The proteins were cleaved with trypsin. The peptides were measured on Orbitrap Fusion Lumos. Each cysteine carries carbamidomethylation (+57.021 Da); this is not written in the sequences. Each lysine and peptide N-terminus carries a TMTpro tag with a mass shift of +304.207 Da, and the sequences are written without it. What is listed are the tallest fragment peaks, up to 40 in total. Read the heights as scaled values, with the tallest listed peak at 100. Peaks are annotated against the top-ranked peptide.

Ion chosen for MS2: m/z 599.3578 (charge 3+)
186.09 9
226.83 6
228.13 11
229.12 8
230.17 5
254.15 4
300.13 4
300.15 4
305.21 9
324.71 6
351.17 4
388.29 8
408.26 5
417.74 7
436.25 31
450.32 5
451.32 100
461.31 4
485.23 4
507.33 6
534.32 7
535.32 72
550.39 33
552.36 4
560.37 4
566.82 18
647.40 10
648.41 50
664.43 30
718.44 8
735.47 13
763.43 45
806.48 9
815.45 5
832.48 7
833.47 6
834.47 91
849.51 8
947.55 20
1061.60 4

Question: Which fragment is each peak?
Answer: 451.32 (y1); 550.39 (y2); 664.43 (y3); 735.47 (y4); 849.51 (y5); 436.25 (b1); 535.32 (b2); 648.41 (b3); 763.43 (b4); 834.47 (b5); 947.55 (b6); 1061.60 (b7); 647.40 (y3-17); 718.44 (y4-17); 832.48 (y5-17); 408.26 (a1); 507.33 (a2); 806.48 (a5); 186.09 (internal NA); 228.13 (internal LN); 229.12 (internal IN(+0.98)); 300.13 (internal NAN); 305.21 (tag ion)

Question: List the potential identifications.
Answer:
  MVIN(+0.98)ALNANVK (0.99)

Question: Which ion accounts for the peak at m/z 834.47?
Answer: m/z 834.47, ion b5, the first 5 residues (MVINA), charge 1+.

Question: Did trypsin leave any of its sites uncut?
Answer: None present.